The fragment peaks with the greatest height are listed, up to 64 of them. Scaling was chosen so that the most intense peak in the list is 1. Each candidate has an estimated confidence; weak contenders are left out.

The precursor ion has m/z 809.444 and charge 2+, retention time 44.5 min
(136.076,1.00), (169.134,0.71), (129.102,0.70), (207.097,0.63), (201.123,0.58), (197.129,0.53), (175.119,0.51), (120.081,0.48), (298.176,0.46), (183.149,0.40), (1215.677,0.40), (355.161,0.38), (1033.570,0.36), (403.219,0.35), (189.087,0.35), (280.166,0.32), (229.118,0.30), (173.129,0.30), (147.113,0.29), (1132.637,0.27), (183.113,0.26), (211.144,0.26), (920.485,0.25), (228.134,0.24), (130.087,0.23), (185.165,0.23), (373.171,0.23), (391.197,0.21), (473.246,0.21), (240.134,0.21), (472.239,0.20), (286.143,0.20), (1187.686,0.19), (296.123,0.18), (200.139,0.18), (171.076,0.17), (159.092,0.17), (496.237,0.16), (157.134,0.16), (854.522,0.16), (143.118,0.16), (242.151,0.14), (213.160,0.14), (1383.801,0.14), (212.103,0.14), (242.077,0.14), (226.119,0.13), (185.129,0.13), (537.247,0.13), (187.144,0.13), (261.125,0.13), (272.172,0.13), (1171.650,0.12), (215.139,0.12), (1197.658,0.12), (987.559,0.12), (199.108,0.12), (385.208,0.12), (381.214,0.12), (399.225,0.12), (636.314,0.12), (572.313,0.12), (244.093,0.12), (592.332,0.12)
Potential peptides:
1. IDGSLVIRPYTPVTS (prob. 99%)
Modifications: none; Formula: C73H120N18O23; Share of listed intensity explained: 40%; Bonds covered: 8 of 14; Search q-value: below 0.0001; Species: Mus musculus; Cleavage: one end was not made by the enzyme; Order taken from the database: I1-D2, R8-T11, P12-V13, T14-S15
Annotated peaks: 136.076 Y immonium, 189.087 y2-H2O, 201.123 a2, 207.097 y2, 229.118 b2, 280.166 TPV-H2O internal, 286.143 b3, 298.176 TPV internal, 355.161 b4-H2O, 373.171 b4, 385.208 y4-H2O, 399.225 TPVT internal, 403.219 y4, 920.485 y8, 1033.570 y9, 1132.637 y10, 1187.686 a11, 1197.658 b11-H2O, 1215.677 b11

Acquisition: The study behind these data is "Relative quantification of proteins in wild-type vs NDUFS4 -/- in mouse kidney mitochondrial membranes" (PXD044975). Source organism: Mus musculus. Sample details: material: kidney mitochondrial membranes; genotype: wild type; health: healthy; time: age 4-5 weeks. The proteins had been digested by trypsin. Acquisition: HCD on Q Exactive HF.